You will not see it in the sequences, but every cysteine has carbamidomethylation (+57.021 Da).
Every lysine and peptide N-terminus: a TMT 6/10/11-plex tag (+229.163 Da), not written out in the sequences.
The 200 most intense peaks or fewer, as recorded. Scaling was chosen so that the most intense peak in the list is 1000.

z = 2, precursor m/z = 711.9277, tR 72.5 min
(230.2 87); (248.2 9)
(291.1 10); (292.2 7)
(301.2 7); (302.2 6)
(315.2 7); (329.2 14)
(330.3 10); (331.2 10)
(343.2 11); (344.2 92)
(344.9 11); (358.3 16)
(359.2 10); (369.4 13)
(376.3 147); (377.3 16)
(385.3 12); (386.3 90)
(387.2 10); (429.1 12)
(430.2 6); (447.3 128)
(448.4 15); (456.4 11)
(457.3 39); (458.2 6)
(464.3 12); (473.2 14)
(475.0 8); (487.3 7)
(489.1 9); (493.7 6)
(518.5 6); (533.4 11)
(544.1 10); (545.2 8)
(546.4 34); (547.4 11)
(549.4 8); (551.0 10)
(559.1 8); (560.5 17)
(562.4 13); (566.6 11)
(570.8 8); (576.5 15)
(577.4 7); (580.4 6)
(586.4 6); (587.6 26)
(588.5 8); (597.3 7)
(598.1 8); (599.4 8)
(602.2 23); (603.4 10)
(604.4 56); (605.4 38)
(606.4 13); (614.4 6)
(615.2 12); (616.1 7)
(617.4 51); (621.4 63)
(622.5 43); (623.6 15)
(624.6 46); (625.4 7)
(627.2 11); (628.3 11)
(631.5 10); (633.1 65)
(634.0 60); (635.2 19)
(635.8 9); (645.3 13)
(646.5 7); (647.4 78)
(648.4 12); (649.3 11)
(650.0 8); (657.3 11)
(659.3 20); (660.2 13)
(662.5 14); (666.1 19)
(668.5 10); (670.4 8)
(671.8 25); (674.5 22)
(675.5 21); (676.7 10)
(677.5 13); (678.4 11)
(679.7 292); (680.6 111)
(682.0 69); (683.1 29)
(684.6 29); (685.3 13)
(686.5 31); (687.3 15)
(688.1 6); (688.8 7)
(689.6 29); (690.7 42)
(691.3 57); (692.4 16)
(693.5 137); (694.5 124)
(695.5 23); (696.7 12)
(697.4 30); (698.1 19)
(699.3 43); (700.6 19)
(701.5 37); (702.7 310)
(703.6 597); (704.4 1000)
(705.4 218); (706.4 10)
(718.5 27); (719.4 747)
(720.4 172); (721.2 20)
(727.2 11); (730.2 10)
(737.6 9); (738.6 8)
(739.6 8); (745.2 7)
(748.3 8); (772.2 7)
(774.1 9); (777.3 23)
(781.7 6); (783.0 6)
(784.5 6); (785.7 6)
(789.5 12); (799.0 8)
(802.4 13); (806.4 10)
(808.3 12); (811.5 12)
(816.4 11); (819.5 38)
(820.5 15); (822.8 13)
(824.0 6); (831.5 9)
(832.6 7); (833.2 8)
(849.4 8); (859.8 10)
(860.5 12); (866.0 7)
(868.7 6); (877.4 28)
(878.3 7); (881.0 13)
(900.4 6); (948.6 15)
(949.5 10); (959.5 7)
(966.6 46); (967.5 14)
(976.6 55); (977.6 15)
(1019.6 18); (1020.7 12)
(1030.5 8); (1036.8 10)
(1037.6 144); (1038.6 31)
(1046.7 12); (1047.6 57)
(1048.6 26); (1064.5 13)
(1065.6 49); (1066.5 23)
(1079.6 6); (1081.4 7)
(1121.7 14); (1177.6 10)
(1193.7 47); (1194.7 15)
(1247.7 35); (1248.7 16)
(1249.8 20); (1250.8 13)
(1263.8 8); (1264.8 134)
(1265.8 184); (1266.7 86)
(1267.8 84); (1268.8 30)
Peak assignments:
- y1 +K, 376.3
- y2 +A, 447.3
- y3 +V, 546.4
- y4 +A, 617.4
- y5 +S, 704.4
- y6 +D, 819.5
- y7 +F, 966.6
- y8 +A, 1037.6
- b1 +R, 386.3
- b2 +A, 457.3
- b3 +F, 604.4
- b4 +D, 719.4
- b6 +SA, 877.4
- b7 +V, 976.6
- b8 +A, 1047.6
- y5-H2O, 686.5
- b4-H2O, 701.5
- precursor-H2O++, 702.7
- y1 iso1, 377.3
- b1 iso1, 387.2
- y2 iso1, 448.4
- b2 iso1, 458.2
- y3 iso1, 547.4
- y5-H2O iso1, 687.3
- y5 iso1, 705.4
- b4 iso1, 720.4
- y6 iso1, 820.5
- b6 iso1, 878.3
- y7 iso1, 967.5
- b7 iso1, 977.6
- y8 iso1, 1038.6
- b8 iso1, 1048.6
Call: RAFDSAVAK, confident
Modified residues: only the fixed ones; Elemental formula: C58[13C]8H109N15[15N]2O17; Precursor mass error: +0.8 ppm; Cleavages seen: 8 of 8; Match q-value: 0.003; From protein: MICOS complex subunit MIC60 (IMMT, Q16891); Protein's organism: Homo sapiens; Measured neutral mass: 1421.841 Da; Order not shown by the fragments: none

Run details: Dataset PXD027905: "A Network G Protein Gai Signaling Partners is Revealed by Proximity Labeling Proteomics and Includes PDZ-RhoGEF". Sample species: Homo sapiens. Proteolysis: trypsin. Spectra were acquired by CID fragmentation; the instrument was Orbitrap Fusion. Fragments were measured at unit resolution, so match them within 0.5 m/z.